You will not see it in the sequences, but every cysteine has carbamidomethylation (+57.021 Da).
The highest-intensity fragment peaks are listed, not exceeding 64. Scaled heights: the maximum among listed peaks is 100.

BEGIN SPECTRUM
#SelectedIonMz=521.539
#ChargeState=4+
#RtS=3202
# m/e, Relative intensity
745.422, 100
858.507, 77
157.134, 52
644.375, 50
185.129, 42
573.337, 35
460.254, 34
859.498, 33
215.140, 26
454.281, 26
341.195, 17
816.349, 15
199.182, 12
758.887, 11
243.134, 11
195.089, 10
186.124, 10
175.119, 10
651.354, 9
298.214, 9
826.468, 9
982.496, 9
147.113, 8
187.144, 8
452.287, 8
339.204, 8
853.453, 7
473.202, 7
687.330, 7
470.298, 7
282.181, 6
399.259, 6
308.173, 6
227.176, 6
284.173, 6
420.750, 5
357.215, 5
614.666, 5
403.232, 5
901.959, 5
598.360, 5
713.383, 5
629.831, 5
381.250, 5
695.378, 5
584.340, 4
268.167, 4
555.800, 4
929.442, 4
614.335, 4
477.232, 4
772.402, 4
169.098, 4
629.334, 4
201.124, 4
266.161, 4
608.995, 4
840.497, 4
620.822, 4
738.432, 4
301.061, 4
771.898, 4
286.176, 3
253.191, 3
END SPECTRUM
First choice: unidentified
Neutral mass: 2082.127 Da

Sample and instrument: The analysed material came from Homo sapiens. Conditions of this sample: strain: HEK293T; material: cells; genotype: overexpression of Flag-tagged human RIPK1; treatment: anti-Flag pull-down of Flag-RIPK1; extract: anti-Flag immunoprecipitate, in-gel tryptic digest. Digestion of the proteins employed trypsin. Run on Orbitrap Fusion, fragmented with HCD.